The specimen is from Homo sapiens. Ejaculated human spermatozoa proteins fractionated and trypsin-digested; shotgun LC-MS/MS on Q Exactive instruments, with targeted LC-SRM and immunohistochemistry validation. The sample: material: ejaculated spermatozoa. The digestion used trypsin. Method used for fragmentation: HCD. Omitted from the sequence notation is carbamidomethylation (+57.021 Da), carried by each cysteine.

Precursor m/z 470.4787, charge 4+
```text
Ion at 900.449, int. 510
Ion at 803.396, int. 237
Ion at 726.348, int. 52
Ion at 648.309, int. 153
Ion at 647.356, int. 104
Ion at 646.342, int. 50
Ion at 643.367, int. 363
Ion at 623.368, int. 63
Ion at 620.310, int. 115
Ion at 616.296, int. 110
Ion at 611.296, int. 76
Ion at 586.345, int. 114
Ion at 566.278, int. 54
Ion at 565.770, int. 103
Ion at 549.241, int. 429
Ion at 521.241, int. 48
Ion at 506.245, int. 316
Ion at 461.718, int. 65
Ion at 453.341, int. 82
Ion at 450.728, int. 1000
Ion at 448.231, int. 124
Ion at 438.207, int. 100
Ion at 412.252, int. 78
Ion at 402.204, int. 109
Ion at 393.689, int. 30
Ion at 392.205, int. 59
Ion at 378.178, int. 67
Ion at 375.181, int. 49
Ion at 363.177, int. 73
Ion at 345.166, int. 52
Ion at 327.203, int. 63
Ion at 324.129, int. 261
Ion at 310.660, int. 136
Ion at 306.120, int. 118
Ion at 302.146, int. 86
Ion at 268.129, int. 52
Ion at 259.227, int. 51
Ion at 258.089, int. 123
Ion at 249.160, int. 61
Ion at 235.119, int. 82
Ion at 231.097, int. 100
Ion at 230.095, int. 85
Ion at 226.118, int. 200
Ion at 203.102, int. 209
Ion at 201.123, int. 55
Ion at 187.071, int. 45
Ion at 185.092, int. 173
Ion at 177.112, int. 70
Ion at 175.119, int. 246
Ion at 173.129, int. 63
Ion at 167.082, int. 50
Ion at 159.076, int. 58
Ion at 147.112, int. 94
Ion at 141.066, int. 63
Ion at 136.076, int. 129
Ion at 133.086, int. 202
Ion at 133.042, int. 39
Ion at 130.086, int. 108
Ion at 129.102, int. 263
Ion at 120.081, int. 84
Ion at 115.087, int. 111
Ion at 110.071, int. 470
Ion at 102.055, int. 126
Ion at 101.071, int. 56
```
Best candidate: GEHPQVTTEPCGPWKR - almost certain
Chemical formula: C81H123N25O25S | Mass error: +0.8 ppm | Backbone bonds with an ion: 10 of 15 | Source protein: Transmembrane protein 89 (TMEM89, A2RUT3) | Neutral mass: 1877.886 Da
Peak annotations: {"101.071": "immonium Q", "102.055": "immonium E", "110.071": "immonium H", "133.042": "immonium C(cam)", "159.076": "a2", "173.129": "VT-CO internal", "175.119": "y1", "185.092": "TT-H2O internal", "187.071": "b2", "201.123": "VT internal", "203.102": "TT internal", "226.118": "PQ internal", "230.095": "PC-CO internal", "231.097": "TE internal", "235.119": "HP internal", "258.089": "PC internal", "306.120": "b3-H2O", "324.129": "b3", "363.177": "HPQ internal", "375.181": "b7++", "393.689": "y6-NH3++", "402.204": "y6++", "450.728": "y7++", "506.245": "y8-H2O++", "549.241": "b5", "565.770": "y9++", "586.345": "y4", "616.296": "y10++", "620.310": "a6", "643.367": "y5", "648.309": "b6", "803.396": "y6", "900.449": "y7"}